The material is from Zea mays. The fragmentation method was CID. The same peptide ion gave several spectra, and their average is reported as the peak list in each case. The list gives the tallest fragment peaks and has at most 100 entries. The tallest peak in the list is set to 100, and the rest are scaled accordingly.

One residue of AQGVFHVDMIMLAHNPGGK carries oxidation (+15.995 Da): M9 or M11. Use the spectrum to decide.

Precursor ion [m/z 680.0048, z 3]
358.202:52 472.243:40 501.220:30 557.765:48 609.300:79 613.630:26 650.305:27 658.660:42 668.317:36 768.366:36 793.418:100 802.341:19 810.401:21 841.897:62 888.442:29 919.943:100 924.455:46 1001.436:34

The modification is assigned to M9: AQGVFHVDM[Oxidation]IMLAHNPGGK. Supporting ion data: b10++ at 557.765, y9+ at 924.455 and b9+ at 1001.436. Fit: M9, not M11.

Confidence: 0.99
Peak annotations:
ion	m/z
y4+	358.202
y5+	472.243
b9++	501.220
b10++	557.765
y6+	609.300
y17+++	613.630
y12++	650.305
precursor-CH4SO+++	658.660
y14++	768.366
y8+	793.418
y15++	841.897
y17++	919.943
y9+	924.455
b9+	1001.436